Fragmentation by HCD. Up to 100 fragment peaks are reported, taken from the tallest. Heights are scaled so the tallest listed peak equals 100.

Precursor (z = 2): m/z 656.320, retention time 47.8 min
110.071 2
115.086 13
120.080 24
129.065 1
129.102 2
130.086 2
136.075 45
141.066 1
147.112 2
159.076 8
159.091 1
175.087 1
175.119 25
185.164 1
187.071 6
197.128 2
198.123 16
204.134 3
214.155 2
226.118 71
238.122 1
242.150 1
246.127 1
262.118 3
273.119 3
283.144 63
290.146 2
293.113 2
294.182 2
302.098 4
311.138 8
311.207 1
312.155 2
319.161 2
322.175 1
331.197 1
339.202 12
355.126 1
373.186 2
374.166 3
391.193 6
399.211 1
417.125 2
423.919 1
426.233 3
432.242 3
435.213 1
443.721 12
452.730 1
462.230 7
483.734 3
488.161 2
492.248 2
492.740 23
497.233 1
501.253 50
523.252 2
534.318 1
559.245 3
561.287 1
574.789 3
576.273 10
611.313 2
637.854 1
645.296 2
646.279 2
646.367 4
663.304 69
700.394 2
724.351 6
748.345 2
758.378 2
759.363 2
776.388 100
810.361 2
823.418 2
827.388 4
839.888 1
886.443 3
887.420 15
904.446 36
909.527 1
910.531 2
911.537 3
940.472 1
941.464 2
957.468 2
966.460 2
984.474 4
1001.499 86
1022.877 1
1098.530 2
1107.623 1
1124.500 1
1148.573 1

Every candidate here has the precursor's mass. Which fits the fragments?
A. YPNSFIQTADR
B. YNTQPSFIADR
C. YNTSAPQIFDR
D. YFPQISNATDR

The peptide is YFPQISNATDR (D).

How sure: 99%
Fragment annotation: 120.08 is F immonium; 136.08 is Y immonium; 175.12 is y1; 198.12 is internal-PQ-CO; 214.16 is internal-QI-CO; 226.12 is internal-PQ; 242.15 is internal-QI; 273.12 is y2-NH3; 283.14 is a2; 290.15 is y2; 311.14 is b2; 339.20 is internal-PQI; 373.19 is y3-H2O; 374.17 is y3-NH3; 391.19 is y3; 426.23 is internal-PQIS; 443.72 is y8-H2O 2+; 452.73 is y8 2+; 462.23 is y4; 492.25 is y9-H2O 2+; 492.74 is y9-NH3 2+; 501.25 is y9 2+; 559.25 is y5-NH3; 574.79 is y10 2+; 576.27 is y5; 611.31 is internal-PQISNA; 645.30 is y6-H2O; 646.28 is y6-NH3; 663.30 is y6; 758.38 is y7-H2O; 759.36 is y7-NH3; 776.39 is y7; 886.44 is y8-H2O; 887.42 is y8-NH3; 904.45 is y8; 984.47 is y9-NH3; 1001.50 is y9; 1148.57 is y10